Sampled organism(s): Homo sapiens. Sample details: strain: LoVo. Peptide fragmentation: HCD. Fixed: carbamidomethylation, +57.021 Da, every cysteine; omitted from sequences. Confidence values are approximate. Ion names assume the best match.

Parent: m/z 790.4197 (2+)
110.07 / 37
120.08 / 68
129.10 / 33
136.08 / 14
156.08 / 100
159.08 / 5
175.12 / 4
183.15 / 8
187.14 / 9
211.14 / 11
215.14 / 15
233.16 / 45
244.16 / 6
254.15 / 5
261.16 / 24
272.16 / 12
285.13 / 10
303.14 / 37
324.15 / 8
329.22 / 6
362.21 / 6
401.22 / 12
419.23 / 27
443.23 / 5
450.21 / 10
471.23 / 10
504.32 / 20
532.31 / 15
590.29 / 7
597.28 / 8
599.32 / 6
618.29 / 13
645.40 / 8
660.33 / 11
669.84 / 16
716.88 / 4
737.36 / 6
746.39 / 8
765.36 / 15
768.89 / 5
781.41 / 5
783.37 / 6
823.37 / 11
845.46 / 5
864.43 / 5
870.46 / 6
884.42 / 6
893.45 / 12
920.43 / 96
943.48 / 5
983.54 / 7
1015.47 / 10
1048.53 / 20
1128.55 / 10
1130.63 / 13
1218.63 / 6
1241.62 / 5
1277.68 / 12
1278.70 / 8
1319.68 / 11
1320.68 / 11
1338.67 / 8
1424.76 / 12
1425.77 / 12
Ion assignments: 110.07 -> H immonium | 120.08 -> F immonium | 156.08 -> y1 | 159.08 -> internal TG | 187.14 -> internal LT-CO | 215.14 -> internal LT | 233.16 -> a2 | 254.15 -> internal LTG-H2O | 261.16 -> b2 | 272.16 -> internal LTG | 285.13 -> y2-H2O | 303.14 -> y2 | 324.15 -> internal PPE | 362.21 -> b3 | 401.22 -> b4-H2O | 419.23 -> b4 | 450.21 -> y3 | 471.23 -> internal PPEF | 504.32 -> a5 | 532.31 -> b5 | 597.28 -> y4 | 618.29 -> internal PPEFF | 660.33 -> y11 2+ | 716.88 -> y12 2+ | 765.36 -> internal PPEFFF | 781.41 -> precursor-H2O 2+ | 823.37 -> y6 | 920.43 -> y7 | 983.54 -> b9 | 1048.53 -> y8 | 1130.63 -> b10 | 1218.63 -> y10 | 1277.68 -> b11 | 1319.68 -> y11 | 1320.68 -> y11 isotope | 1424.76 -> b12 | 1425.77 -> b12 isotope
Proposed peptide: FLTGIKPPEFFFH
Est. probability: 0.99
Modifications: none | Calculated monoisotopic mass: 1578.8235 Da | Precursor mass error: +0.9 ppm | Explained intensity: 76% | Bonds covered: 11 of 12 | Organism: Homo sapiens | Stretches of unproven order: P8-E9